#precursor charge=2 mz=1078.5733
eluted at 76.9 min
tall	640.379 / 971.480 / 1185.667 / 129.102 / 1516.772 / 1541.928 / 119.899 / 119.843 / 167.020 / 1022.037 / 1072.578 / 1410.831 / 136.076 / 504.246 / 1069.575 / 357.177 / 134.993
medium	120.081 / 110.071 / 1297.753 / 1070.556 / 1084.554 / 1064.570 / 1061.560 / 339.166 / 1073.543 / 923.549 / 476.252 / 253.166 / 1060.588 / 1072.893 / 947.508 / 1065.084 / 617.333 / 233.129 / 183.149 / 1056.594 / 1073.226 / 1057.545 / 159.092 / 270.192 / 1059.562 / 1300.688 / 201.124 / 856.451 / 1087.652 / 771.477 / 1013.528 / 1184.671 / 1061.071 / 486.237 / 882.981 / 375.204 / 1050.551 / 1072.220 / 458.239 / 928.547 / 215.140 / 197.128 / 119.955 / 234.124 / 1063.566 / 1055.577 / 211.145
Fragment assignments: 1072.578 = y9; 1185.667 = y10 +L; 1300.688 = y11 +D; 1516.772 = y13 +SE; 1022.037 = y18^2; 270.192 = b2 +IR; 640.379 = b6; 856.451 = b8 +SE; 971.480 = b9 +D; 486.237 = b9^2; 1084.554 = b10 +L; 882.981 = b16^2; 947.508 = b17^2 +E; 1013.528 = y18-NH3^2; 253.166 = b2-NH3; 1069.575 = p-H2O^2
Rank 1: IRGVVDSEDLPLNISREML [highly likely, 90%]
Mods: none; Chemical formula: C92H158N26O31S; Bonds covered: 8 of 18; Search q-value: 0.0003; Order not shown by the fragments: G3-D6, S7-E8, P11-R16, M18-L19

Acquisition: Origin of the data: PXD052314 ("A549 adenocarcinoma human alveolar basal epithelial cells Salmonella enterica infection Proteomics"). Organisms in this study: Escherichia coli and Homo sapiens. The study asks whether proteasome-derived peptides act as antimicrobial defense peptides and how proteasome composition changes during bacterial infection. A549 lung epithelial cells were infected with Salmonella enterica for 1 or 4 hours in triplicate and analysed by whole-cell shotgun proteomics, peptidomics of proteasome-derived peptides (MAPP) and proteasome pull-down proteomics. The peptides were analyzed without enzymatic digestion. MS instrument: Orbitrap Exploris 480 | fragmentation: HCD.